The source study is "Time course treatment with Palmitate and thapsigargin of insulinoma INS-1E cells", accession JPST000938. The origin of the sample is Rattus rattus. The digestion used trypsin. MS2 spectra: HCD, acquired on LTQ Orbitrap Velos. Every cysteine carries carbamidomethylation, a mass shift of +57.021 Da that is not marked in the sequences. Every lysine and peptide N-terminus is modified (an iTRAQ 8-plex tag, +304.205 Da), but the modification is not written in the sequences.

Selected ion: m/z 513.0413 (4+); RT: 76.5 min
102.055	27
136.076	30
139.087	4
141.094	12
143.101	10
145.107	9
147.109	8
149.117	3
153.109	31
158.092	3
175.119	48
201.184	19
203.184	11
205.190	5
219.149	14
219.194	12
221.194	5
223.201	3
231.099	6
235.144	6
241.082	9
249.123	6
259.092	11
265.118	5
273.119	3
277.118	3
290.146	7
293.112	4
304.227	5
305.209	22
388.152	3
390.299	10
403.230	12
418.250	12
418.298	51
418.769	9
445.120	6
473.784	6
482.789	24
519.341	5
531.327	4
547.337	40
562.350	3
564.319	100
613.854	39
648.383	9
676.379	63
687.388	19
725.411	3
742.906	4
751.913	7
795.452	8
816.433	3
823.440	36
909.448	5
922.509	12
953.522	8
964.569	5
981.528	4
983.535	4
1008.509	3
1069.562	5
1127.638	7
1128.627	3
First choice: IEEFVYEKLDR
Confidence in the match: 99%
Other possibilities: none close
Molecular formula: C80[13C]14H149N21[15N]2O27
Calculated monoisotopic mass: 2048.1404 Da
Matched intensity: 75%
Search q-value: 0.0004
Observed mass: 2048.136 Da
Stretches of unproven order: E7-K8
Interpreted peaks: 564.319 (y6(2+)) | 676.379 (b3) | 418.298 (b1) | 175.119 (y1) | 547.337 (b2) | 613.854 (y7(2+)) | 823.440 (b4) | 136.076 (imm Y) | 102.055 (imm E) | 482.789 (y5(2+)) | 305.209 (whole tag) | 687.388 (y8(2+)) | 922.509 (b5) | 403.230 (y3) | 259.092 (internal EE) | 390.299 (a1) | 648.383 (a3) | 241.082 (internal EE-18) | 795.452 (a4) | 1127.638 (y6) | 751.913 (y9(2+)) | 290.146 (y2) | 249.123 (internal EF-28) | 231.099 (internal EE-28) | 473.784 (y5-18(2+)) | 265.118 (internal YE-28) | 964.569 (y5) | 519.341 (a2) | 293.112 (internal YE) | 742.906 (y9-18(2+)) | 158.092 (y1-17) | 273.119 (y2-17) | 562.350 (internal EK) | 277.118 (internal EF) | 725.411 (internal YEK) | 1128.627 (y6 isotope) | 816.433 (y10(2+))